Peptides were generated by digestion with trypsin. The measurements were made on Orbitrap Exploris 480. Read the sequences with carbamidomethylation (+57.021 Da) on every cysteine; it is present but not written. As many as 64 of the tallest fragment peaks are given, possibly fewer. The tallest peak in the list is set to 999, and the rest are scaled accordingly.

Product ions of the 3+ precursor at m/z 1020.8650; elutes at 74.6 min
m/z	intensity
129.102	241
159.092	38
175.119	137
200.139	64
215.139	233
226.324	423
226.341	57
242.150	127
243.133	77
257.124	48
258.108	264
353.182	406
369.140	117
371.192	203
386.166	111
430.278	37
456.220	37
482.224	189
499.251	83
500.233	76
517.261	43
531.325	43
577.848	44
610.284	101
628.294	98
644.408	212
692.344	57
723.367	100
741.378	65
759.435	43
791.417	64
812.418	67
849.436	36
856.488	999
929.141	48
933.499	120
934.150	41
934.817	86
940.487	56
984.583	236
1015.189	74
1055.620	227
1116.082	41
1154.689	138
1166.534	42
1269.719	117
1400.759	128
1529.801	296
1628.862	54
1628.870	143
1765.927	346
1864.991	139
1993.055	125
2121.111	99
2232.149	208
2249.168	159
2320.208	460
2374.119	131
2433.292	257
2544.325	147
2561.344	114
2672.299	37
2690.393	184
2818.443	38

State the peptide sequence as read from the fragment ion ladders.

From precursor m/z 1020.8650 and charge 3+, the neutral mass comes to 3059.573 Da.

y series from the C-terminal end, starting value H2O + H+ (19.018):
y1 175.119: +156.101 = R
y 430.278: +255.159 = a gap (could be R + V, in either order)
y 531.325: +101.047 = T
y 644.408: +113.083 = L/I
y 759.435: +115.027 = D
y 856.488: +97.053 = P
y 984.583: +128.095 = K
y 1055.620: +71.037 = A
y 1154.689: +99.069 = V
y 1269.719: +115.030 = D
y 1400.759: +131.040 = M
y 1529.801: +129.042 = E
y 1628.870: +99.069 = V
y 1765.927: +137.057 = H
y 1864.991: +99.064 = V
y 1993.055: +128.064 = Q
y 2121.111: +128.056 = Q
y 2249.168: +128.057 = Q
y 2320.208: +71.040 = A
y 2433.292: +113.084 = L/I
y 2561.344: +128.052 = Q
y 2690.393: +129.049 = E
y 2818.443: +128.050 = Q
Subtract the last y ion from the whole peptide (MH+): 242.14 = a gap (could be E + L/I, or K + N, in either order)

b ladder from the N-terminus, baseline proton = 1.007:
b2 243.133: +242.126 = a gap (could be E + L/I, or K + N, in either order)
b3 371.192: +128.059 = Q
b4 500.233: +129.041 = E
b5 628.294: +128.061 = Q
b6 741.378: +113.084 = L/I
b7 812.418: +71.040 = A

From these steps alone: <242.126>QEQLAQQQVHVEMDVAKPDLT<255.159>R. L is written for L/I.

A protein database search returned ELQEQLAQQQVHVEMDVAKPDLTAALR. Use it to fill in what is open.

EL weighs 242.127, for the gap of 242.126.
AAL weighs 255.158, for the gap of 255.159.
Its calculated mass is 3059.571 Da, and the precursor gives 3059.573.

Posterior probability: 0.99
Explained peaks: y1 175.119; y4 430.278; y5 531.325; y6 644.408; y7 759.435; y8 856.488; y9 984.583; y10 1055.620; y11 1154.689; y11²⁺ 577.848; y12 1269.719; y13 1400.759; y14 1529.801; y15 1628.870; y16 1765.927; y17 1864.991; y18 1993.055; y19 2121.111; y20 2249.168; y21 2320.208; y22 2433.292; y23 2561.344; y24 2690.393; y25 2818.443; b2 243.133; b3 371.192; b4 500.233; b5 628.294; b6 741.378; b7 812.418; y20-NH3 2232.149; y20-H2O²⁺ 1116.082; y23-NH3 2544.325; b3-H2O 353.182; b4-H2O 482.224; b5-H2O 610.284; b6-H2O 723.367; a2 215.139; precursor-NH3³⁺ 1015.189; AK internal 200.139; LQ internal 242.150; QQ internal 257.124; QE internal 258.108; QEQ internal 386.166; AQQQ internal 456.220; LQEQ internal 499.251